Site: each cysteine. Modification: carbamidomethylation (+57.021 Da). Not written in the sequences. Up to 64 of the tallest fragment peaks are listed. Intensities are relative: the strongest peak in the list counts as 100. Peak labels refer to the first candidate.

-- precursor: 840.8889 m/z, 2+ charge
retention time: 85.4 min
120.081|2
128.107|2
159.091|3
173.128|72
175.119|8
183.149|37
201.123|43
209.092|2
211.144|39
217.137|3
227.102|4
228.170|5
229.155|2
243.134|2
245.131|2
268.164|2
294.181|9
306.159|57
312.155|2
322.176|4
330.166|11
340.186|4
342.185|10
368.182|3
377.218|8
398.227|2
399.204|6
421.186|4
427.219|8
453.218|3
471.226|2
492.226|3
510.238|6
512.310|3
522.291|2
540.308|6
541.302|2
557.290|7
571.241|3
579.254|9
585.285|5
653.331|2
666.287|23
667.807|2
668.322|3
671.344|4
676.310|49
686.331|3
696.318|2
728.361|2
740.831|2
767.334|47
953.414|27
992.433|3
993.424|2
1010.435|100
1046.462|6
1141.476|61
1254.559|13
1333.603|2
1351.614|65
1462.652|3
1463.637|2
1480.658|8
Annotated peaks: -
Candidates, best first: unassigned

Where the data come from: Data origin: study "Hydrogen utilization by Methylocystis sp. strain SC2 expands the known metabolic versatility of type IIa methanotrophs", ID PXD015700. The sample was obtained from Methylocystis hydrogenophila. Conditions of this sample: strain: SC2; material: cells. Protease used: trypsin. The peptides were measured on Q Exactive.